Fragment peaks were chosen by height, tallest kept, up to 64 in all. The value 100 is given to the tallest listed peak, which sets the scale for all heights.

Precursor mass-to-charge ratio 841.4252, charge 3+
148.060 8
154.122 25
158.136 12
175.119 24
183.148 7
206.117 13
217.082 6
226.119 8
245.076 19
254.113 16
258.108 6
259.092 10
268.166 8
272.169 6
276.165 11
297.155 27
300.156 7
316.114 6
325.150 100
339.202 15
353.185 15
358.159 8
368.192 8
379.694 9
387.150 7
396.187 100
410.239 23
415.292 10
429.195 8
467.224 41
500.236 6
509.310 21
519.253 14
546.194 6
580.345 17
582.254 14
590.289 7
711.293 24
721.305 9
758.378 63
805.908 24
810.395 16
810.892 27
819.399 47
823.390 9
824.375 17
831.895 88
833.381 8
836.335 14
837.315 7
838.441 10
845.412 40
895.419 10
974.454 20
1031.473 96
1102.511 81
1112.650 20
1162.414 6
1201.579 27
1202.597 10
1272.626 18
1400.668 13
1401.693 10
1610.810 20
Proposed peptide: QAAAAADELAPLGAAVAGESPAAGGETR
Confidence in the match: fairly high
Mass error: +5.1 ppm | Explained intensity: 69% | Backbone bonds with an ion: 13 of 27 | Taxon: Chlamydomonas reinhardtii | Precursor neutral mass: 2521.254 Da
Assignments:
175.119: y(1)+
276.165: y(2)+
519.253: y(5)+
590.289: y(6)+
758.378: y(8)+
379.694: y(8)++
845.412: y(9)+
974.454: y(10)+
1031.473: y(11)+
1102.511: y(12)+
1201.579: y(13)+
1272.626: y(14)+
1400.668: y(16)+
1610.810: y(18)+
805.908: y(18)++
254.113: b(3)-NH3+
325.150: b(4)-NH3+
396.187: b(5)-NH3+
467.224: b(6)-NH3+
582.254: b(7)-NH3+
711.293: b(8)-NH3+
823.390: b(9)-H2O+
824.375: b(9)-NH3+
895.419: b(10)-NH3+
217.082: internal-ES
245.076: internal-DE
258.108: internal-AAD
268.166: internal-PLG
297.155: internal-PAAG
316.114: internal-ADE
339.202: internal-APLG
358.159: internal-DEL
387.150: internal-AADE
410.239: internal-PLGAA
429.195: internal-ADEL
509.310: internal-PLGAAV

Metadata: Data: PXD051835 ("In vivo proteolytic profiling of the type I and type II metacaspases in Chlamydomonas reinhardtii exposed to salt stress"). Organism(s): Chlamydomonas reinhardtii. Experimental condition: material: cells; extract: N-terminal peptides enriched by strong cation exchange; mix: wild type (light label) and metacaspase mutant (heavy label). The protease here was trypsin. Acquisition: HCD on Q Exactive HF.